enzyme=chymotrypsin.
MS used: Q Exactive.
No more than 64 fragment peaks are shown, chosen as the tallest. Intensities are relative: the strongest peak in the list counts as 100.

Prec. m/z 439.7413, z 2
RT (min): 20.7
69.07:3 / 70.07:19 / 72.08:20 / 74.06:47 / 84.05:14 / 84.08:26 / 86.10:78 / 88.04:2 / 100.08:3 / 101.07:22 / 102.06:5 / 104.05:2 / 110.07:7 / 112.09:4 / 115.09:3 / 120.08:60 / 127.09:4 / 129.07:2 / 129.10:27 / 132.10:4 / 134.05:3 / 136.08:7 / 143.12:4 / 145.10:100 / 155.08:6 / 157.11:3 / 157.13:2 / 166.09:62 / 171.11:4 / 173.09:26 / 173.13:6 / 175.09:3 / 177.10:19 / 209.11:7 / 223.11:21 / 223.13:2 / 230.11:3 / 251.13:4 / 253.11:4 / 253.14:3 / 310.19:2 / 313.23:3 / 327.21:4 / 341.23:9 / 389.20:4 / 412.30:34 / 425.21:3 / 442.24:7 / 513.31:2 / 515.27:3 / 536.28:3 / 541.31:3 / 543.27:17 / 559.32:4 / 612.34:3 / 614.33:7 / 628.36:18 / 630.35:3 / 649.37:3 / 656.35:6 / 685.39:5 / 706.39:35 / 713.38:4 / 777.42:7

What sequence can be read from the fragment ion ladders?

Neutral precursor mass: 877.468 Da, from m/z 439.7413 at charge 2+.

The y ladder begins at 19.018 (water plus a proton) and is read from the C-terminus:
y1 166.09: +147.07 = F
y? 536.28: +370.19 = a stretch of undetermined residues
y? 649.37: +113.09 = L/I
y? 706.39: +57.02 = G
y? 777.42: +71.03 = A
Spacing between the final y ion and MH+: 101.06 = T

b ladder, starting at 1.007 for a proton, read from the N-terminus:
b2 173.09: +172.08 = a gap that fits A + T (order open)
b3 230.11: +57.02 = G
b? 614.33: +384.22 = a stretch of undetermined residues
The last b ion falls 246.13 short of MH+ minus water, which corresponds to a gap that fits F + V (order open)

The complement of y 536.28 lies 271.13 from b 614.33: a gap that fits D + R (order open)
The complement of y 166.09 lies 99.06 from b 614.33: V

Putting the steps together: TAGL[271.13]VF. This is not a full sequence. I and L are not distinguished.

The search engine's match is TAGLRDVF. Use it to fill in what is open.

RD weighs 271.128, for the gap of 271.13.
Peptide mass: 877.466 Da (calculated).

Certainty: 99%
Fragment matches: y1 +F at 166.09; y4 +RDV at 536.28; y5 +L at 649.37; y6 +G at 706.39; y7 +A at 777.42; b2 +TA at 173.09; b3 +G at 230.11; b6 +LRD at 614.33; b2-H2O at 155.08; a1 at 74.06; a2 at 145.10; internal AG-CO at 101.07; internal AG at 129.07; internal GL-CO at 143.12; internal GL at 171.11; internal GLR at 327.21; internal GLRD at 442.24; imm(V) at 72.08; imm(L/I) at 86.10; imm(D) at 88.04; imm(R-NH3) at 112.09; imm(F) at 120.08